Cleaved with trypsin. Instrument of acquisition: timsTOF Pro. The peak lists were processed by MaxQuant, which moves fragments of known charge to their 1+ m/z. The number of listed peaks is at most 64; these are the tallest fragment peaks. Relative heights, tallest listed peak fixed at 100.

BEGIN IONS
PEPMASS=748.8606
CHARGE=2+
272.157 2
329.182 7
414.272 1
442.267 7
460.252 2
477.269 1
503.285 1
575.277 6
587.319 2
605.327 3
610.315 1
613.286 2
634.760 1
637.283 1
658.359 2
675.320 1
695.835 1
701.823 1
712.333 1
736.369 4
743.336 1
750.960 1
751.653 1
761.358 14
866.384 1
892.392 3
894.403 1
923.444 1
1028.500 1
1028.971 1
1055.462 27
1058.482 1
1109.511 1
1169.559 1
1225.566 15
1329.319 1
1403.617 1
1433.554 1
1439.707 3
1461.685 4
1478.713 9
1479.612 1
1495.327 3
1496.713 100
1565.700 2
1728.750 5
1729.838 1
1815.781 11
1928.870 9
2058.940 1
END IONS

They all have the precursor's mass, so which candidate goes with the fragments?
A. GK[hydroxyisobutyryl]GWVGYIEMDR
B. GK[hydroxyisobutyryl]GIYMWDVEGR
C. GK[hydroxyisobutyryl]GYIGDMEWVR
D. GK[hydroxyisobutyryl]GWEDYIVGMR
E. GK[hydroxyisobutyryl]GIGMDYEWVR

GK[hydroxyisobutyryl]GIYMWDVEGR, choice B. b and y ions matched: 5 for A, 13 for B, 7 for C, 5 for D and 7 for E.

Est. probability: 90%
Ion assignments: b2 = 272.157; b3 = 329.182; a4 = 414.272; b4 = 442.267; y4 = 460.252; y5 = 575.277; b5-H2O = 587.319; b5 = 605.327; y10 2+ = 613.286; b6 = 736.369; y6 = 761.358; y7 = 892.392; y8 = 1055.462; y10 = 1225.566; y11 = 1439.707; precursor = 1496.713